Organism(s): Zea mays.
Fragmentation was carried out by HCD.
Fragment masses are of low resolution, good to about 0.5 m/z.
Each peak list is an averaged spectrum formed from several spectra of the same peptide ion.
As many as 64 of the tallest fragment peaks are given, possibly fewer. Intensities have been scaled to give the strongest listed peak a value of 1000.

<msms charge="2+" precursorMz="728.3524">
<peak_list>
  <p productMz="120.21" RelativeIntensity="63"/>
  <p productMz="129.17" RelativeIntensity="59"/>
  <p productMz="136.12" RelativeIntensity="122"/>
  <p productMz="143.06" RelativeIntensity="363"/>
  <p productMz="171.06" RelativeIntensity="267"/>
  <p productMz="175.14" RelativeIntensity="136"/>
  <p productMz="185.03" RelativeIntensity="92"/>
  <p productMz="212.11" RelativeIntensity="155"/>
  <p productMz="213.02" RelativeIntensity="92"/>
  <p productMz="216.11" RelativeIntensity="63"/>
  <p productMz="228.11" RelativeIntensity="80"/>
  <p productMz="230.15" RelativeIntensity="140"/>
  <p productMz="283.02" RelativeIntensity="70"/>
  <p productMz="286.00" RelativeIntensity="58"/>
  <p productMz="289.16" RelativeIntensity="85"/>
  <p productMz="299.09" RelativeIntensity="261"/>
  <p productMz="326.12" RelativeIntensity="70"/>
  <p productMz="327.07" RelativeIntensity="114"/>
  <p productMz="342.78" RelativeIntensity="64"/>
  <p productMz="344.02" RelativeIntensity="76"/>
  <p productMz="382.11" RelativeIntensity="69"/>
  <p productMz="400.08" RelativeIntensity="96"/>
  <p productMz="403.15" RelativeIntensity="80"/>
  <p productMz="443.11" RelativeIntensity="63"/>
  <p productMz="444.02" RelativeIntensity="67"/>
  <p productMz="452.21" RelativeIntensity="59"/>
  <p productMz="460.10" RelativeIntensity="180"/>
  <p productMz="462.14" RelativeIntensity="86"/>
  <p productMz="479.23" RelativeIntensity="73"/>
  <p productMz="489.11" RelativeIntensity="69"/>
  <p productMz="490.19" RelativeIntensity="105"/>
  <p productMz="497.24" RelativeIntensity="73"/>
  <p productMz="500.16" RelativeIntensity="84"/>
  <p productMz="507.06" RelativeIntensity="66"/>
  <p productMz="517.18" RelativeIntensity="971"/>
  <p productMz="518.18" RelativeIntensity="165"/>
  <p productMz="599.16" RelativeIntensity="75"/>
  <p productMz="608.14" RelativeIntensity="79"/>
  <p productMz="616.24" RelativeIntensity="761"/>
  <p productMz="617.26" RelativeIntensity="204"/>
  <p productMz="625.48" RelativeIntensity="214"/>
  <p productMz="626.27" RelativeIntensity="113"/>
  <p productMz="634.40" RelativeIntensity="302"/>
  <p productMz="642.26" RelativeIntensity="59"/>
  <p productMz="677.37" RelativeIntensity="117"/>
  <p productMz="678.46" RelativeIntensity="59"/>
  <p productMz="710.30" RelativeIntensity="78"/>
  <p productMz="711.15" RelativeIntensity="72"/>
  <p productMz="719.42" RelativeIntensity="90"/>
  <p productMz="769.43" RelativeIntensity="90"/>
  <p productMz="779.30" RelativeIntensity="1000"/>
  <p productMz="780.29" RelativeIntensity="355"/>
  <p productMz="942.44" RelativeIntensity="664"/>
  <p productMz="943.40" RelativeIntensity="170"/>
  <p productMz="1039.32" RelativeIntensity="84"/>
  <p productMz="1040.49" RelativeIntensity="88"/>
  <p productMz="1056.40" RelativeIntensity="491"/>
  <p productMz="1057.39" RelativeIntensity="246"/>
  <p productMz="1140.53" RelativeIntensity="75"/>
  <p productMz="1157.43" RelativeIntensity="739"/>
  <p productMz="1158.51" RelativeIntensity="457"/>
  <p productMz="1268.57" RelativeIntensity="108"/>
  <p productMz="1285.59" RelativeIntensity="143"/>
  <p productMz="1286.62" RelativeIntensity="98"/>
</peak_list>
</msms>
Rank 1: AVQTNYYVGGNGGR - 99%
Mods: none
Bonds covered: 11 of 13
Annotation: 136.12 (Imm-Y), 143.06 (a2), 171.06 (b2), 175.14 (y1), 289.16 (y3), 299.09 (b3), 382.11 (b4-H2O), 400.08 (b4), 403.15 (y4), 443.11 (y5-NH3), 460.10 (y5), 497.24 (b5-NH3), 500.16 (y6-NH3), 517.18 (y6), 518.18 (y6 13C), 599.16 (y7-NH3), 616.24 (y7), 617.26 (y7 13C), 634.40 (y12-H2O++), 677.37 (b6), 678.46 (b6 13C), 719.42 (parent-H2O++), 779.30 (y8), 780.29 (y8 13C), 942.44 (y9), 943.40 (y9 13C), 1039.32 (y10-NH3), 1056.40 (y10), 1057.39 (y10 13C), 1140.53 (y11-NH3), 1157.43 (y11), 1158.51 (y11 13C), 1268.57 (y12-NH3), 1285.59 (y12), 1286.62 (y12 13C)